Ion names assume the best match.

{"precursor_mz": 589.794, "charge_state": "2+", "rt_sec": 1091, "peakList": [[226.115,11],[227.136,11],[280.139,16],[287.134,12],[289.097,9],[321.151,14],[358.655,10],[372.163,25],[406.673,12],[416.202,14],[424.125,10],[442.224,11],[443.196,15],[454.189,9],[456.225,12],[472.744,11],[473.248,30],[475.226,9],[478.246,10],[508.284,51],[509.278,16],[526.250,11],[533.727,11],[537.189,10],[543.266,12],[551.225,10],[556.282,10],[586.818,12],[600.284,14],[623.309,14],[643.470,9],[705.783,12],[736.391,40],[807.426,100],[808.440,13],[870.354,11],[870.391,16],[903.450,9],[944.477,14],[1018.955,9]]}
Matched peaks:
m/z 508.284: y4
m/z 623.309: y5 +D
m/z 736.391: y6 +L
m/z 807.426: y7 +A
m/z 944.477: y8 +H
m/z 472.744: y8++
m/z 372.163: b3 +YAH
m/z 443.196: b4 +A
m/z 556.282: b5 +L
m/z 321.151: y2-NH3
m/z 280.139: internal-AHA
Putative IDs: {"YAHALDGLYR": 0.99}
Formula: C54H79N15O15
Share of listed intensity explained: 47%
Cleavages seen: 5 of 9
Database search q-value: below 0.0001
Precursor neutral mass: 1177.573 Da
Cleavage: one end was not made by the enzyme
Stretches of unproven order: Y1-A2, G7-R10

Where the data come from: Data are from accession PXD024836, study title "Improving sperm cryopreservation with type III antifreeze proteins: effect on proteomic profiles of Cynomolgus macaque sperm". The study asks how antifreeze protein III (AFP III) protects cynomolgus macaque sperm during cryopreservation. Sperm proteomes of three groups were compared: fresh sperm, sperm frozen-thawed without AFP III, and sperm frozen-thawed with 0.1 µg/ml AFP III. Experimental condition: organism: Macaca fascicularis; material: sperm. Proteolytic enzyme: trypsin. Recorded on timsTOF Pro.